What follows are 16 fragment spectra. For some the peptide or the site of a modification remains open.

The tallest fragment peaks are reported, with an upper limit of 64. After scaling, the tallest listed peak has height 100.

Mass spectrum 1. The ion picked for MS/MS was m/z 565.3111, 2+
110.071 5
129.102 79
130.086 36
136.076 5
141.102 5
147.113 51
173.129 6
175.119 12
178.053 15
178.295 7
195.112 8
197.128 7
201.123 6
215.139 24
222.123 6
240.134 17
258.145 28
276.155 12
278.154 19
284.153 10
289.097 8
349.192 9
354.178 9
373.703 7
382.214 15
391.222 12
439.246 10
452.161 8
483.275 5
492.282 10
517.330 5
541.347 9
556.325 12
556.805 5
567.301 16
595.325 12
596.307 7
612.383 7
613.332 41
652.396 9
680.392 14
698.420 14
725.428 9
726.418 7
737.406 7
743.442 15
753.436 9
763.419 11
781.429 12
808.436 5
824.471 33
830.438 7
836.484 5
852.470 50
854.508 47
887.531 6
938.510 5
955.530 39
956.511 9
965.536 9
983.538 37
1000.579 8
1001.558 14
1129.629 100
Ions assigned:
y1: 147.113
y2: 278.154
y3: 349.192
b3: 439.246
b4: 567.301
b4^2: 284.153
b5: 680.392
b6: 781.429
b6^2: 391.222
b7: 852.470
y1-H2O: 129.102
y1-NH3: 130.086
b6-H2O: 763.419
b6-H2O^2: 382.214
a6: 753.436
a7: 824.471
parent-NH3^2: 556.805
Rank 1: [Delta:H(2)C(2)]-RQQQLTAMK [0.55]
Precursor neutral mass: 1128.608 Da

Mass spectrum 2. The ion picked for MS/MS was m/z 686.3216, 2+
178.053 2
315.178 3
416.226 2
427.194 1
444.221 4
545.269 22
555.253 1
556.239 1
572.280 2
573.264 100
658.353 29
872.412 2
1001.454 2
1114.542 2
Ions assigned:
y7: 872.412
y8: 1001.454
y9: 1114.542
Rank 1: EQLEEEEE[Dehydrated]AKR [0.10]; alternatively EQLEEEE[Dehydrated]EAKR [0.10]; alternatively EQLEE[Dehydrated]EEEAKR [0.10]; alternatively EQLEEE[Dehydrated]EEAKR [0.10]
Precursor neutral mass: 1370.629 Da

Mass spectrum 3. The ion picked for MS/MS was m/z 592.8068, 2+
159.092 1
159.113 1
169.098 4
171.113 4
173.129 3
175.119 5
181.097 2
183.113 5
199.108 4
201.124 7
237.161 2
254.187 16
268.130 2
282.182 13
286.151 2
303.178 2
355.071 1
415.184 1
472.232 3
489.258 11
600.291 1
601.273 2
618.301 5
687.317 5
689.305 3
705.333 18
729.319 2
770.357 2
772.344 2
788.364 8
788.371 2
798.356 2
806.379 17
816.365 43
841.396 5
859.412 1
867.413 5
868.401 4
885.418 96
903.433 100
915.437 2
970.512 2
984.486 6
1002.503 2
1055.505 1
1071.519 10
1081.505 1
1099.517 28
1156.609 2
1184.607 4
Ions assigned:
y1: 175.119
y2: 303.178
y3: 489.258
y4: 618.301
y5: 705.333
y6: 788.371
y7: 885.418
y8: 984.486
y9: 1071.519
b2: 201.124
y2-NH3: 286.151
y3-NH3: 472.232
y4-H2O: 600.291
y4-NH3: 601.273
y5-H2O: 687.317
y6-H2O: 770.357
y7-H2O: 867.413
y7-NH3: 868.401
b2-H2O: 183.113
b3-H2O: 282.182
a2: 173.129
parent: 1184.607
internal-PT[Dehydrated]: 181.097
internal-PT[Dehydrated]S: 268.130
imm. W: 159.092
Rank 1: LSVPT[Dehydrated]SEWQR [0.70]; alternatively LSVPTS[Dehydrated]EWQR [0.10]
Precursor neutral mass: 1183.599 Da

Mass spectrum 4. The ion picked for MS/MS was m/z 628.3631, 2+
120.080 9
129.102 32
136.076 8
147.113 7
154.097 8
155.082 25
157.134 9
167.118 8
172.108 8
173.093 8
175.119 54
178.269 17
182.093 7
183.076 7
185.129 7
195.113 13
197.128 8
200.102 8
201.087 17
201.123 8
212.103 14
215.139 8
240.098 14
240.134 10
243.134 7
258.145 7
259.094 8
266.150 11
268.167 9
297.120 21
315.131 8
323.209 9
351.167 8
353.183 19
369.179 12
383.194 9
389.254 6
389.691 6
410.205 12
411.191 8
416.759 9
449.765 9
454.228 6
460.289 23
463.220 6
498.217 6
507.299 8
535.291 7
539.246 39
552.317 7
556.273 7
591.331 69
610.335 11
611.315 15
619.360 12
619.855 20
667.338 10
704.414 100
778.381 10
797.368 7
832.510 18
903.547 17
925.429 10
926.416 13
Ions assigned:
y1: 175.119
y3: 389.254
y4: 460.289
y5: 591.331
y6: 704.414
y7: 832.510
y7^2: 416.759
y8: 903.547
b2: 240.098
b3: 353.183
b5: 552.317
b5-NH3: 535.291
a2: 212.103
parent-H2O^2: 619.360
parent-NH3^2: 619.855
internal-AT-H2O: 155.082
internal-LA-CO: 157.134
internal-AT: 173.093
internal-LA: 185.129
internal-TL-H2O: 197.128
internal-TL: 215.139
Rank 1: [Glu->pyro-Glu]-EQLAKLMATLR [0.75]
Precursor neutral mass: 1254.712 Da

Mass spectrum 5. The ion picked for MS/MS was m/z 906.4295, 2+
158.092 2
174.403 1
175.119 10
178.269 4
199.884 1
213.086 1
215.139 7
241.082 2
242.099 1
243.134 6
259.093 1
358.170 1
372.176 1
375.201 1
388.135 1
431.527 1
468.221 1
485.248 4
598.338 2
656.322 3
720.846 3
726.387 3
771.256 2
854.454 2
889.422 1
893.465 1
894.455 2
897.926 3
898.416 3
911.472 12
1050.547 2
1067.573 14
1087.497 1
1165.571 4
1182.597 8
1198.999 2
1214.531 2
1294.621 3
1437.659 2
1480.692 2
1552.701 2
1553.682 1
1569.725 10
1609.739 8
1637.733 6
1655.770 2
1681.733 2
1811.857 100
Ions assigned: -
Rank 1: no reliable match
Precursor neutral mass: 1810.844 Da

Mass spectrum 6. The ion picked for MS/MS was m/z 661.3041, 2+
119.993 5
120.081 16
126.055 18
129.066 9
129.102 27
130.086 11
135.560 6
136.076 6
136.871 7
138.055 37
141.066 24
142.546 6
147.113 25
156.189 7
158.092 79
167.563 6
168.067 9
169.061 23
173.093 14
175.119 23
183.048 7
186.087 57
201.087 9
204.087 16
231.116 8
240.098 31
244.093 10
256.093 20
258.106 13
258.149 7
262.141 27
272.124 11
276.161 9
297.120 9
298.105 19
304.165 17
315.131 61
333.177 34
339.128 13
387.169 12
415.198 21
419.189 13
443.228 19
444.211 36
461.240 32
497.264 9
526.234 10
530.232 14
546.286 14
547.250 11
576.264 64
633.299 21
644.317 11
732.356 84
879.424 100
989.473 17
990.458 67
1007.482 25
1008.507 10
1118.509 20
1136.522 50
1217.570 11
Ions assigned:
y1: 147.113
y2: 262.141
y3: 333.177
y4: 461.240
y5: 576.264
y6: 732.356
y7: 879.424
y8: 1007.482
y9: 1136.522
b2: 186.087
b3: 315.131
y1-H2O: 129.102
y1-NH3: 130.086
y4-H2O: 443.228
y4-NH3: 444.211
y8-H2O: 989.473
y8-NH3: 990.458
y9-H2O: 1118.509
b2-NH3: 169.061
b3-H2O: 297.120
b3-NH3: 298.105
a2: 158.092
internal-AE-CO: 173.093
internal-AE: 201.087
internal-DQ: 244.093
internal-K[Formyl]D: 272.124
internal-FK[Formyl]: 304.165
internal-QFK[Formyl]D: 547.250
imm. F: 120.081
Rank 1: NAEQFK[Formyl]DQADK [0.90]
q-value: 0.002; Precursor neutral mass: 1320.594 Da; Stretches of unproven order: N1-A2

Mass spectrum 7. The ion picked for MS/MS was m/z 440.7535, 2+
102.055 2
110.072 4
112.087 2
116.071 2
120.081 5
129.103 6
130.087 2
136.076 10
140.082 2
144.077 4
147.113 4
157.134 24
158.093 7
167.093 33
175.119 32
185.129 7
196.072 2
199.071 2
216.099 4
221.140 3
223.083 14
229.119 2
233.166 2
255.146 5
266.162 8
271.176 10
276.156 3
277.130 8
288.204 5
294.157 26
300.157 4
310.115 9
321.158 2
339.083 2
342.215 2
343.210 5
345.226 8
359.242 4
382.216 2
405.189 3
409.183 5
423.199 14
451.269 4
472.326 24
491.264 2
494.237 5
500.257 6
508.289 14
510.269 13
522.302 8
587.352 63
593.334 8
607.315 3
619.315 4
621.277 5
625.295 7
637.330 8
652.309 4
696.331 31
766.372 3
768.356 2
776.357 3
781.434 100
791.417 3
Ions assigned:
y1: 175.119
y2: 288.204
y3: 359.242
y4: 472.326
y5: 587.352
y6: 781.434
b2: 294.157
b3: 409.183
y1-NH3: 158.093
y2-NH3: 271.176
y3-NH3: 342.215
y6-H2O^2: 382.216
a2: 266.162
internal-LA-CO: 157.134
internal-LA: 185.129
internal-DL: 229.119
internal-DLA: 300.157
internal-H[Carbamidomethyl]D: 310.115
internal-H[Carbamidomethyl]DL: 423.199
internal-H[Carbamidomethyl]DLA: 494.237
imm. H: 110.072
imm. R-NH3: 112.087
Rank 1: VH[Carbamidomethyl]DLALR [0.90]
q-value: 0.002; Precursor neutral mass: 879.492 Da; Stretches of unproven order: none

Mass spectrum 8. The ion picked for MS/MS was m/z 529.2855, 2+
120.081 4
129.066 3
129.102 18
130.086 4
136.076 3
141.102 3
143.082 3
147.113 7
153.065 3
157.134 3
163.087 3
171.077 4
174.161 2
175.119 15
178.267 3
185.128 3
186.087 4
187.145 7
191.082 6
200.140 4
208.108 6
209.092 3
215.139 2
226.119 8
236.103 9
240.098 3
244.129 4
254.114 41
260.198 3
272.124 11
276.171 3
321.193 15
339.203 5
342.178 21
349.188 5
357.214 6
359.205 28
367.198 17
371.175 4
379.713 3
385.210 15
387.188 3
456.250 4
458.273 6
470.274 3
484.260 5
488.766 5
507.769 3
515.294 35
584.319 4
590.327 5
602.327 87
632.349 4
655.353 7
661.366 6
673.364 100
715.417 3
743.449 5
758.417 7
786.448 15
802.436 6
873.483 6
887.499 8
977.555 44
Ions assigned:
y1: 175.119
y3: 359.205
y4: 458.273
y5: 515.294
y6: 602.327
y7: 673.364
y8: 786.448
y9: 887.499
b2: 171.077
b3: 272.124
b4: 385.210
b5: 456.250
y3-NH3: 342.178
y6-H2O: 584.319
y7-H2O: 655.353
b2-H2O: 153.065
b3-H2O: 254.114
b4-H2O: 367.198
a2: 143.082
a3: 244.129
a4: 357.214
internal-LA-CO: 157.134
internal-LA: 185.128
internal-TL-CO: 187.145
internal-TL: 215.139
Rank 1: T[Dehydrated]STLASGVPSR [0.50]; alternatively TS[Dehydrated]TLASGVPSR [0.40]
Precursor neutral mass: 1056.556 Da

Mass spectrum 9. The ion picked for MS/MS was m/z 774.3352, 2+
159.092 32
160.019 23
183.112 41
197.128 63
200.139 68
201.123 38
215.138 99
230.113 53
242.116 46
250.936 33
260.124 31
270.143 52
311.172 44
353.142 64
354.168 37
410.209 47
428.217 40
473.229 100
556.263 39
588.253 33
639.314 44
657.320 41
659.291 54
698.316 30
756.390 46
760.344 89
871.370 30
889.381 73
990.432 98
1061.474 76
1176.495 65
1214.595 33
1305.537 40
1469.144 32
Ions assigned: -
Rank 1: not identified
Precursor neutral mass: 1546.656 Da

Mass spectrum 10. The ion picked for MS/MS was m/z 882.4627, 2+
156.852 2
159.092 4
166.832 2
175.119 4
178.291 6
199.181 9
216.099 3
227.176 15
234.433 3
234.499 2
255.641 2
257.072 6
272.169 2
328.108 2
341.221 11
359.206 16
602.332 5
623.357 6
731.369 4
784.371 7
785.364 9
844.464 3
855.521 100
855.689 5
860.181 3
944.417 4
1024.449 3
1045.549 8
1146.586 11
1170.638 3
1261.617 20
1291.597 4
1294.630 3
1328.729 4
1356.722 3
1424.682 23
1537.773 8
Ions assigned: -
Rank 1: unidentified
Precursor neutral mass: 1762.911 Da

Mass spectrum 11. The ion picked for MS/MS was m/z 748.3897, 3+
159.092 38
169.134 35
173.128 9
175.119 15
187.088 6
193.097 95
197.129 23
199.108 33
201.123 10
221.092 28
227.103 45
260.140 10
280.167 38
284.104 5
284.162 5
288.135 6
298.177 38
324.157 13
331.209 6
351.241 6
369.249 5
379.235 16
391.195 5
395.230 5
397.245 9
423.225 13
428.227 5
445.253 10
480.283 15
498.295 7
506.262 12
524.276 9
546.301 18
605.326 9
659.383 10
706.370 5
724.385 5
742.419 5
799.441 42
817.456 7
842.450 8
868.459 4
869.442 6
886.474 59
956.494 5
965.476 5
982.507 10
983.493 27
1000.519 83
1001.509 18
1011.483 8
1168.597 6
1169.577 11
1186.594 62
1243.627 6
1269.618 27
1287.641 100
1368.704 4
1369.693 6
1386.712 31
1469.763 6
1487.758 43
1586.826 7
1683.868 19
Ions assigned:
y1: 175.119
y3: 331.209
y4: 445.253
y5: 546.301
y6: 659.383
y7: 742.419
y8: 799.441
y9: 886.474
y10: 1000.519
y11: 1186.594
y12: 1287.641
y13: 1386.712
y14: 1487.758
y15: 1586.826
y16: 1683.868
y16^2: 842.450
b2: 221.092
b11: 1243.627
y4-NH3: 428.227
y9-H2O: 868.459
y9-NH3: 869.442
y10-H2O: 982.507
y10-NH3: 983.493
y11-H2O: 1168.597
y11-NH3: 1169.577
y12-H2O: 1269.618
y13-H2O: 1368.704
y13-NH3: 1369.693
y14-H2O: 1469.763
a2: 193.097
internal-PV-CO: 169.134
internal-VT-CO: 173.128
internal-PV: 197.129
internal-PE-CO: 199.108
internal-VT: 201.123
internal-PE: 227.103
internal-TW-CO: 260.140
internal-PVT-H2O: 280.167
internal-TW: 288.135
internal-PVT: 298.177
internal-PEP: 324.157
internal-PVTV: 397.245
internal-PEPV: 423.225
internal-PVTVT: 498.295
imm. W: 159.092
Rank 1: GYLPEPVTVTWNSGT[Dehydrated]LTNGVR [0.90]
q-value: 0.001; Precursor neutral mass: 2242.147 Da; Stretches of unproven order: G1-Y2, L3-E5, G19-V20

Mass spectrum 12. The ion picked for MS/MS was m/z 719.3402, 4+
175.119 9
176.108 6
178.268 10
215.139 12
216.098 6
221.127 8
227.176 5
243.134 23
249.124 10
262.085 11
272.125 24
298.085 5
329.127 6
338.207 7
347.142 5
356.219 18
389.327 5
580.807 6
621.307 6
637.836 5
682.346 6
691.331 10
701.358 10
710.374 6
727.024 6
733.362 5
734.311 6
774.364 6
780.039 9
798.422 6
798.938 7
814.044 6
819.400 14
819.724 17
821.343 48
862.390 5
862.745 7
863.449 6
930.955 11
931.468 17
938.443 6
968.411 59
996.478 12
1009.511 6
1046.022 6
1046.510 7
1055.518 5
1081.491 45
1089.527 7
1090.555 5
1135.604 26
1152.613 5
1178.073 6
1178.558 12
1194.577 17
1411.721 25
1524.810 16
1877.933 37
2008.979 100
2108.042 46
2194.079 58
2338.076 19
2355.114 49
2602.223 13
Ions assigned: -
Rank 1: none found
Precursor neutral mass: 2873.332 Da

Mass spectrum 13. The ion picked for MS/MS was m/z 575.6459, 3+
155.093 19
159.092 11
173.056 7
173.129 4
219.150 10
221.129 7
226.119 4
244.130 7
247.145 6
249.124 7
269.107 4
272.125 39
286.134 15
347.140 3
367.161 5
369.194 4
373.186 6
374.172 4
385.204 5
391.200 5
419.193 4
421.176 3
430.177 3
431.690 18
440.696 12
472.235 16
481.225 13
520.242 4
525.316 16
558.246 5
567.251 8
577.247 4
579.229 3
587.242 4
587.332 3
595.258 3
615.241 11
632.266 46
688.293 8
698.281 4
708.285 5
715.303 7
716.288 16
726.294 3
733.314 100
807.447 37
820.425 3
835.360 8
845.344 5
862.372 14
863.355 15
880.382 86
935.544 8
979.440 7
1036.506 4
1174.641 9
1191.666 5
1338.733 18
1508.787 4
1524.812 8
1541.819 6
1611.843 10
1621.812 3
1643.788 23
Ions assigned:
y4: 525.316
y7: 807.447
y8: 935.544
y10: 1191.666
y11: 1338.733
y12: 1524.812
y13: 1611.843
y10-NH3: 1174.641
b3-H2O: 369.194
a2: 173.129
imm. W: 159.092
Rank 1: LSWFQQKPGQPPK[Formyl]R [0.85]
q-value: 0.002; Precursor neutral mass: 1723.916 Da; Stretches of unproven order: P8-Q10, P11-R14

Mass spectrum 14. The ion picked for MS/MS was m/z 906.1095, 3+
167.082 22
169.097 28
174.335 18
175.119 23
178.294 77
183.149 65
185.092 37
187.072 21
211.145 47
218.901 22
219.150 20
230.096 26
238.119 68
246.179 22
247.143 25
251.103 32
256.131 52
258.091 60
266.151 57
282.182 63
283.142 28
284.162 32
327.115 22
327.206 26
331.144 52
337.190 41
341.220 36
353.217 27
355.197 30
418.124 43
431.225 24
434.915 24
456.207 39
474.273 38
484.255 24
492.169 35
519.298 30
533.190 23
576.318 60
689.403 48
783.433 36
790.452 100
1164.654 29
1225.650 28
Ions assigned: -
Rank 1: no reliable match
Precursor neutral mass: 2715.307 Da

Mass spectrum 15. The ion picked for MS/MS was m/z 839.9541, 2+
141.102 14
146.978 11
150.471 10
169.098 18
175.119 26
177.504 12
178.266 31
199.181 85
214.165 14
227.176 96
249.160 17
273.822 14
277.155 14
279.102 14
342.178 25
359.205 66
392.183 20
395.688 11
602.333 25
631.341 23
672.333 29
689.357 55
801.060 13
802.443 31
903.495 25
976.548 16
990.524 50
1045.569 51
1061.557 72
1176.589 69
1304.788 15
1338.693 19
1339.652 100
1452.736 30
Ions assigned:
y1: 175.119
y3: 359.205
y6: 602.333
y12: 1176.589
y13: 1339.652
y14: 1452.736
b2: 227.176
y3-NH3: 342.178
a2: 199.181
internal-IY-CO: 249.160
internal-IY: 277.155
Rank 1: LLIYSTSN[Deamidated]LASGVPSR [0.80]
Precursor neutral mass: 1677.894 Da

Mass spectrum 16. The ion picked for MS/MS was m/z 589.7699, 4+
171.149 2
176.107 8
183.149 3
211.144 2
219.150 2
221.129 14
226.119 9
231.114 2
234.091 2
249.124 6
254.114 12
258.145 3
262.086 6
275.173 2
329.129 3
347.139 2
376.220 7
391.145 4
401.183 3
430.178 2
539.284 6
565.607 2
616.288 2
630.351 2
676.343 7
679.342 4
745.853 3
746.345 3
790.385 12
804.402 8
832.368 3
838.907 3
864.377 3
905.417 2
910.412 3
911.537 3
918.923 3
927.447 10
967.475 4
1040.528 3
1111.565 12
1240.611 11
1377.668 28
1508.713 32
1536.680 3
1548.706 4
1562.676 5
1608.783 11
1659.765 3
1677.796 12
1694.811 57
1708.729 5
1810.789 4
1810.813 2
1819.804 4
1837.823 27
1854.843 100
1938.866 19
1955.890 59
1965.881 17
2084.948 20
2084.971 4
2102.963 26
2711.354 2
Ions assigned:
y2: 275.173
y3: 376.220
y4: 539.284
y5: 676.343
y5^3: 226.119
y6: 790.385
y7: 927.447
y8: 1040.528
y9: 1111.565
y10: 1240.611
y11: 1377.668
y12: 1508.713
y13^2: 804.402
y14^2: 838.907
y15^2: 918.923
y17: 2084.948
y2-NH3: 258.145
y7-NH3: 910.412
y12-H2O^2: 745.853
y12-NH3^2: 746.345
y14-NH3: 1659.765
y15-NH3: 1819.804
b3-H2O: 254.114
b4-H2O: 401.183
internal-C[Carbamidomethyl]S[Dehydrated]V: 329.129
internal-TC[Carbamidomethyl]S[Dehydrated]V: 430.178
Rank 1: GDVFTC[Carbamidomethyl]S[Dehydrated]VMHEALHNHYTQK [0.75]; alternatively GD[Dehydrated]VFTC[Carbamidomethyl]SVMHEALHNHYTQK [0.15]
Precursor neutral mass: 2355.050 Da

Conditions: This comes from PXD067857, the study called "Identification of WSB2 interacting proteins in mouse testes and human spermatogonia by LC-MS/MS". Species listed for the study: Homo sapiens and Mus musculus. Enzymatic digestion was performed using trypsin. MS/MS acquired on Orbitrap Fusion Lumos. Peaks come from MaxQuant's processed lists, in which most multiply charged fragments are given as 1+.